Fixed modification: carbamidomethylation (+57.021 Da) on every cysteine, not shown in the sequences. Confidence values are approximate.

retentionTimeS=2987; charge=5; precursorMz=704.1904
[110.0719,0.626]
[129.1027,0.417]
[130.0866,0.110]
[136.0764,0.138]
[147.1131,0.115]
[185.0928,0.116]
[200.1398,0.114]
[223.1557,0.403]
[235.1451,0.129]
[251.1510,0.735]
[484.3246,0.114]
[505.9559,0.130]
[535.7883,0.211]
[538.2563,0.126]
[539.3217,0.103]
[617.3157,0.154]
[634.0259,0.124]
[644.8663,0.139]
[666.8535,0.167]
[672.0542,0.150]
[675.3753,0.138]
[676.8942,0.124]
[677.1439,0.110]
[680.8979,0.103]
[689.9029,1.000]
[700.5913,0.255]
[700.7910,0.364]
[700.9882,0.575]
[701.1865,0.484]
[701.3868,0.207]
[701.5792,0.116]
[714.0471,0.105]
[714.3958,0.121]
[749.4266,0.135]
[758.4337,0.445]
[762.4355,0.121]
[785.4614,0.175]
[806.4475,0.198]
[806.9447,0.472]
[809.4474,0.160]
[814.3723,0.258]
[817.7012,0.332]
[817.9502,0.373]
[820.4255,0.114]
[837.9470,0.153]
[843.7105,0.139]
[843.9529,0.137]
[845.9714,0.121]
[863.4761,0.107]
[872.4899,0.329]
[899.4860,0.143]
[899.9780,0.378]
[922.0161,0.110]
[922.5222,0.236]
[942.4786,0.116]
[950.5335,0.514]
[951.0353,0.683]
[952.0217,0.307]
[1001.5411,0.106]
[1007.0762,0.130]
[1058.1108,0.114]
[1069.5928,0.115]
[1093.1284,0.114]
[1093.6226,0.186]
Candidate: HLTGEFEKKYVATLGVEVHPLVFHTNRGPIK (confidence 0.99)
Calculated monoisotopic mass: 3515.9041 Da
Matched intensity: 70%
Measured neutral mass: 3515.916 Da
Stretches of unproven order: H1-L2, T3-E5, F6-E7, A12-T13, E17-V18, P20-V22, T25-I30
Peak assignments: Imm-H (110.0719), y1-H2O (129.1027), y1-NH3 (130.0866), Imm-Y (136.0764), y1 (147.1131), a2 (223.1557), b2 (251.1510), y13+++ (505.9559), b9++ (535.7883), b5 (538.2563), b10++ (617.3157), y17+++ (634.0259), b11++ (666.8535), y12-H2O++ (680.8979), y12++ (689.9029), precursor-H2O^5 (700.5913), precursor-NH3^5 (700.7910), precursor-NH3^5 isotope (700.9882), precursor-NH3^5 2nd isotope (701.1865), precursor-NH3^5 3rd isotope (701.3868), y13-H2O++ (749.4266), y13++ (758.4337), y7 (785.4614), b14++ (809.4474), b7 (814.3723), b15++ (837.9470), y15-H2O++ (863.4761), y15++ (872.4899), y16++ (922.0161), y8 (922.5222), b8 (942.4786), y17++ (950.5335), y17++ isotope (951.0353), b18++ (1001.5411), y18++ (1007.0762), y9 (1069.5928), y20++ (1093.1284), y20++ isotope (1093.6226)

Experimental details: The origin of the sample is Homo sapiens. Proteins were proteolysed with trypsin. Peptide fragmentation: HCD.